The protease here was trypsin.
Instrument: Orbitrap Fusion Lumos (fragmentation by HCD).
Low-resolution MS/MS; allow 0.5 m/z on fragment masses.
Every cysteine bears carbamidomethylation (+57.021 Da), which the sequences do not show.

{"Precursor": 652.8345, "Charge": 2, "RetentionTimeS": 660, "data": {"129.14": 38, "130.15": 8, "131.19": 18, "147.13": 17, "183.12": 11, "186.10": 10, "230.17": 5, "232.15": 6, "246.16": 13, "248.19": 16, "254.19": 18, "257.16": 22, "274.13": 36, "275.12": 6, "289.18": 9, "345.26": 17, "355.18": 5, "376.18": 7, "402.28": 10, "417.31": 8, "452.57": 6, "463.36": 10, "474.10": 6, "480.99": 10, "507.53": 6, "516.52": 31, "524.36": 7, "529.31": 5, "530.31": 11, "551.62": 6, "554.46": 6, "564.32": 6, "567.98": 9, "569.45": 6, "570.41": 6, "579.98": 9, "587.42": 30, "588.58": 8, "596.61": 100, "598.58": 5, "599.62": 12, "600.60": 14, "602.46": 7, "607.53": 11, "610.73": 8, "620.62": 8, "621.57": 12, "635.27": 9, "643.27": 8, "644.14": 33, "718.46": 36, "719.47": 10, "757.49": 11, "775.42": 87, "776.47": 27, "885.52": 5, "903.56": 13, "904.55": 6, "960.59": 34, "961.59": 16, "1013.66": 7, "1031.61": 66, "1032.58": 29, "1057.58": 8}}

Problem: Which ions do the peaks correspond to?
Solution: 596.61 y13 2+, 775.42 y9, 1031.61 y12, 129.14 y1-H2O, 718.46 y8, 274.13 b2, 960.59 y11, 644.14 p-H2O 2+, 516.52 y12 2+, 587.42 b6, 1032.58 y12 isotope, 776.47 y9 isotope, 147.13 y1, 345.26 b3, 248.19 y2, 961.59 y11 isotope, 246.16 a2, 903.56 y10, 757.49 y9-H2O, 530.31 b5, 719.47 y8 isotope, 480.99 y11 2+, 463.36 y5, 402.28 b4, 579.98 b13 2+, 588.58 b6 isotope, 1057.58 b12, 376.18 y4, 1013.66 y12-H2O, 904.55 y10 isotope, 570.41 b6-NH3, 564.32 y6, 569.45 b6-H2O, 885.52 y10-H2O, 529.31 b12 2+, 230.17 y2-H2O

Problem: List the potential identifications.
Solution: ICAGKGPGTSGATK (secure, 99%)